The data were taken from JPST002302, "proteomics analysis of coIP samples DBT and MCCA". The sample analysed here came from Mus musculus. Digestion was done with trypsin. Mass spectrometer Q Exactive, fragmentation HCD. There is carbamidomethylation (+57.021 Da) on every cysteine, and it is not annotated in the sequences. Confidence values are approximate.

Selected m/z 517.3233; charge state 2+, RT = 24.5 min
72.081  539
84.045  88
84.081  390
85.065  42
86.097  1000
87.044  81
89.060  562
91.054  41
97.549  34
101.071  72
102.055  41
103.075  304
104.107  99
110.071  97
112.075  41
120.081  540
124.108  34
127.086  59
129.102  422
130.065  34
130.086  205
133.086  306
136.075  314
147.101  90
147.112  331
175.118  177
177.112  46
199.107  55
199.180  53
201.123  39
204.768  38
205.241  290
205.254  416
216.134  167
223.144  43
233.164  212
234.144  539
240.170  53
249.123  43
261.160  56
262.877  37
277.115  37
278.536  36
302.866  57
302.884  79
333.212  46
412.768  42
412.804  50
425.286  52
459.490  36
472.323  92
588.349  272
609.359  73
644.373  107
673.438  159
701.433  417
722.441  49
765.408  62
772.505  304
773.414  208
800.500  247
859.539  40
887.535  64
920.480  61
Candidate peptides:
#1 [+42.0106]-RLIYLVSK (prob. 75%)
Precursor neutral mass: 1032.632 Da
Fragment ions:
72.081  539 <immonium V>
84.045  88 <?>
84.081  390 <immonium K-NH3>
85.065  42 <?>
86.097  1000 <immonium L/I>
87.044  81 <?>
89.060  562 <?>
91.054  41 <?>
97.549  34 <?>
101.071  72 <?>
102.055  41 <?>
103.075  304 <?>
104.107  99 <?>
110.071  97 <?>
112.075  41 <?>
120.081  540 <?>
124.108  34 <?>
127.086  59 <?>
129.102  422 <y1-H2O>
130.065  34 <?>
130.086  205 <y1-NH3>
133.086  306 <?>
136.075  314 <immonium Y>
147.101  90 <?>
147.112  331 <y1>
175.118  177 <?>
177.112  46 <?>
199.107  55 <?>
199.180  53 <?>
201.123  39 <?>
204.768  38 <?>
205.241  290 <?>
205.254  416 <?>
216.134  167 <y2-H2O>
223.144  43 <?>
233.164  212 <?>
234.144  539 <y2>
240.170  53 <?>
249.123  43 <?>
261.160  56 <?>
262.877  37 <?>
277.115  37 <?>
278.536  36 <?>
302.866  57 <?>
302.884  79 <?>
333.212  46 <y3>
412.768  42 <?>
412.804  50 <?>
425.286  52 <b3>
459.490  36 <?>
472.323  92 <?>
588.349  272 <b4>
609.359  73 <y5>
644.373  107 <?>
673.438  159 <a5>
701.433  417 <b5>
722.441  49 <y6>
765.408  62 <?>
772.505  304 <a6>
773.414  208 <?>
800.500  247 <b6>
859.539  40 <a7>
887.535  64 <b7>
920.480  61 <?>